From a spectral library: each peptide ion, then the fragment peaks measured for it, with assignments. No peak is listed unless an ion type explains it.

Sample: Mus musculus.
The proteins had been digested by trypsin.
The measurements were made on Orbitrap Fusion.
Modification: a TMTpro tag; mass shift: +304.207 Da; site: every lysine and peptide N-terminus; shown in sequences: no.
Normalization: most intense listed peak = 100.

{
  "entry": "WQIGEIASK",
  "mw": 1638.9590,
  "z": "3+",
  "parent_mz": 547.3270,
  "ms2": {"159.077": [5, "internal AS"], "187.072": [19, "internal GE"], "300.156": [8, "internal IGE"], "305.215": [12, "cleaved tag"], "451.321": [22, "y1"], "463.299": [8, "a1"], "491.295": [42, "b1"], "538.354": [66, "y2"], "591.380": [11, "y3-H2O"], "609.391": [45, "y3"], "619.354": [100, "b2"], "722.475": [7, "y4"], "732.439": [21, "b3"], "789.461": [41, "b4"], "890.512": [11, "a5"], "908.542": [5, "y6"], "918.503": [69, "b5"]}
}
Match probability: 99%

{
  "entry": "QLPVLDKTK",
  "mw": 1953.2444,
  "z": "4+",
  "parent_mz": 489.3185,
  "ms2": {"169.134": [19, "internal PV-CO"], "197.129": [8, "internal PV"], "305.216": [17, "cleaved tag"], "405.280": [11, "a1"], "433.275": [100, "b1"], "451.322": [12, "y1"], "492.841": [9, "y3²⁺"], "518.364": [13, "a2"], "546.359": [80, "b2"], "550.354": [12, "y4²⁺"], "552.371": [9, "y2"], "606.895": [11, "y5²⁺"], "714.486": [7, "a4"], "742.481": [7, "b4"]}
}
Match probability: 99%